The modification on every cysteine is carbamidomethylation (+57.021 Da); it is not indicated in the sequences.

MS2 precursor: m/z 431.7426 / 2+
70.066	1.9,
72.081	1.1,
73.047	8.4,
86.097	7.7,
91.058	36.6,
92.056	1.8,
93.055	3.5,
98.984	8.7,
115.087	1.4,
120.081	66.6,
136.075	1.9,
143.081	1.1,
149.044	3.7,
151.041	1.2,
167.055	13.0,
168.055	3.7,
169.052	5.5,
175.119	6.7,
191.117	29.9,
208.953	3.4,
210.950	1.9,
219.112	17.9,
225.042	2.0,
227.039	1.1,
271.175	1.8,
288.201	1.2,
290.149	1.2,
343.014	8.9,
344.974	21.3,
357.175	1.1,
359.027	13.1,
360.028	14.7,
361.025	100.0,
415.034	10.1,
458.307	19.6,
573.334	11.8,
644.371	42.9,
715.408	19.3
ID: FAADGLIR
Confidence in the match: 99%
Modifications: none | Molecular formula: C39H63N11O11 | Precursor error: -0.2 ppm | Cleavages seen: 6 of 7 | Source protein: Oxygen-independent coproporphyrinogen III oxidase (hemN, P77915) | Protein positions: 414-421 | Order not fixed by the main ion series: G5-L6
Fragment assignments: y1 (175.12) | y2 (288.20) | y4 (458.31) | y5 (573.33) | y6 (644.37) | y7 (715.41) | b2 (219.11) | b3 (290.15) | y2-17 (271.18) | a2 (191.12) | internal-AA-28 (115.09) | internal-AA (143.08) | internal-ADGL (357.18) | L/I immonium (86.10) | F immonium (120.08)

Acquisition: Derived from Pseudomonas aeruginosa BWHPSA046. For digestion, trypsin was used. The instrument was Q Exactive Plus. The software merged each recognised isotope cluster into one peak at charge 1.